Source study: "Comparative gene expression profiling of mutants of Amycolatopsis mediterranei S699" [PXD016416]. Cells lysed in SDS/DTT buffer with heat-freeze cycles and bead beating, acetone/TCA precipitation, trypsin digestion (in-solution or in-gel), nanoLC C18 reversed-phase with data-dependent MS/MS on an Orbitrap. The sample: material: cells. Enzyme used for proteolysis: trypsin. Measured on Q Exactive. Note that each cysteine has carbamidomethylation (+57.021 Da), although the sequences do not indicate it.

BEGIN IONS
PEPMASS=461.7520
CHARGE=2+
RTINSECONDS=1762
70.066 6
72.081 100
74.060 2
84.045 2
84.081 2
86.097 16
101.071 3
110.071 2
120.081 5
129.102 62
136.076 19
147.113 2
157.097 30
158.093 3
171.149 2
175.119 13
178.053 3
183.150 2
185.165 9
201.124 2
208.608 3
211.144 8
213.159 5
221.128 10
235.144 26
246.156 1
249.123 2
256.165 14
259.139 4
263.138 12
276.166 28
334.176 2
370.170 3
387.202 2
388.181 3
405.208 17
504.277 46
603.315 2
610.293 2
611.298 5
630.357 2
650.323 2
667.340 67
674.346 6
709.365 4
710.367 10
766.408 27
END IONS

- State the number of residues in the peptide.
  It has 8 residues.

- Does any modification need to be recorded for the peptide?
  The answer is no.

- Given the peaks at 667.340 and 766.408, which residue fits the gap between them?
  Between the peaks lies a gap of 99.068, matching valine (V), for which the residue mass is 99.068.

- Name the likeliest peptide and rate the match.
  GVVYVETR
Assignment confidence: high
Close rivals: -

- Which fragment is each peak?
  72.081 -> immonium V | 667.340 -> y5 | 129.102 -> a2 | 504.277 -> y4 | 157.097 -> b2 | 276.166 -> y2 | 766.408 -> y6 | 235.144 -> internal-VY-CO | 136.076 -> immonium Y | 405.208 -> y3 | 256.165 -> b3 | 175.119 -> y1 | 263.138 -> internal-VY | 259.139 -> y2-NH3 | 158.093 -> y1-NH3 | 388.181 -> y3-NH3 | 74.060 -> immonium T | 387.202 -> y3-H2O | 84.045 -> immonium E-H2O | 334.176 -> y5++

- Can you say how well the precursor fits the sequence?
  theoretical_mz=461.7533; error=-2.7 ppm.